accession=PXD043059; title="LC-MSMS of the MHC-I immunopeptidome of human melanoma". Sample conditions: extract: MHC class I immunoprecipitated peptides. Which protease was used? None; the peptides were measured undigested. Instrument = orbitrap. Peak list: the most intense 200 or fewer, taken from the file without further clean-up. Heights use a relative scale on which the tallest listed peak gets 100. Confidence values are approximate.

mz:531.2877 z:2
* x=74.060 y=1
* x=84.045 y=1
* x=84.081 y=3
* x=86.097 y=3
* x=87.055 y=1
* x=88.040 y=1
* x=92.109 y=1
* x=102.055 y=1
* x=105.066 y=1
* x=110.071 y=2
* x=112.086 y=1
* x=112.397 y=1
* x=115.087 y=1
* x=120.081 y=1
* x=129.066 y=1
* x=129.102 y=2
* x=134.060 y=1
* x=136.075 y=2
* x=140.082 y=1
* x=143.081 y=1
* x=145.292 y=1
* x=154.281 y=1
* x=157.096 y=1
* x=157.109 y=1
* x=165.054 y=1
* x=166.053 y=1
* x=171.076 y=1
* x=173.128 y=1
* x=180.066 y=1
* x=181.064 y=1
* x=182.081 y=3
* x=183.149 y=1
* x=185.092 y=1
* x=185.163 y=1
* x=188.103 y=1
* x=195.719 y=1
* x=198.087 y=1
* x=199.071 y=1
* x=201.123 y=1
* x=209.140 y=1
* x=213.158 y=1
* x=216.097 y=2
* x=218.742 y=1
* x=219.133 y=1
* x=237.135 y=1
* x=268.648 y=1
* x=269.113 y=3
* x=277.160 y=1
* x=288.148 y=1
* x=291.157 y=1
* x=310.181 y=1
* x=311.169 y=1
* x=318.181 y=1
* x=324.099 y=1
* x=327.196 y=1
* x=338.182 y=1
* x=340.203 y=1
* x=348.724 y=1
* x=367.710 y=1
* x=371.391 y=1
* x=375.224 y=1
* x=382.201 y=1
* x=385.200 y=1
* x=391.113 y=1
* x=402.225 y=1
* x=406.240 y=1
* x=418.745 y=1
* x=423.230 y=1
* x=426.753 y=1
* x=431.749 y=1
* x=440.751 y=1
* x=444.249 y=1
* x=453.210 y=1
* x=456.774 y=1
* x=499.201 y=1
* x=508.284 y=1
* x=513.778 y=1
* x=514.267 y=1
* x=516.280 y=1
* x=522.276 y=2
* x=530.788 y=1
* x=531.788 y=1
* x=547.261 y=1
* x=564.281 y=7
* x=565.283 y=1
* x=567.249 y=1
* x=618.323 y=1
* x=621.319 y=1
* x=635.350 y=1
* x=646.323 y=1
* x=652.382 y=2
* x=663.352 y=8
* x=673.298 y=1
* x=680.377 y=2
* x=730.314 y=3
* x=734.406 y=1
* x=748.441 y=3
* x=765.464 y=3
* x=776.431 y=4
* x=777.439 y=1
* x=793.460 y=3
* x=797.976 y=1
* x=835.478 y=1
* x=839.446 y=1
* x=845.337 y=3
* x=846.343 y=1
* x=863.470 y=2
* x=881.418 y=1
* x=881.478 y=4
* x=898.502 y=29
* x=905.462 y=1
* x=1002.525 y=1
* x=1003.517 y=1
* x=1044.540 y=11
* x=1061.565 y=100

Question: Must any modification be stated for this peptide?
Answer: The answer is no.

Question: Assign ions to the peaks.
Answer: 182.081: y_1, 269.113: y_2, 382.201: y_3, 618.323: y_5, 905.462: y_7, 288.148: b_2, 444.249: b_3, 291.157: b_4^2, 680.377: b_5, 793.460: b_6, 440.751: b_7^2, 564.281: b_4-NH3, 663.352: b_5-NH3, 776.431: b_6-NH3, 863.470: b_7-NH3, 431.749: b_7-H2O^2, 652.382: a_5, 765.464: a_6, 522.276: precursor-H2O^2, 1061.565: precursor, 86.097: L/I immonium, 110.071: H immonium, 112.086: R-NH3 immonium, 136.075: Y immonium, 565.283: b_4-NH3 isotope, 777.439: b_6-NH3 isotope

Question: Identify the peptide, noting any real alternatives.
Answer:
1. RMRHVISY (99%)

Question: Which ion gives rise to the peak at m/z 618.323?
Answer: The peak at m/z 618.323 comes from y_5, that is, the last 5 residues (HVISY), charge 1+.

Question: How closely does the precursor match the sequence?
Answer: Expected m/z 531.2873; deviation +0.8 ppm.

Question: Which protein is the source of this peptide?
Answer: Cytochrome b-c1 complex subunit 8 (UQCRQ, O14949), residues 10 to 17.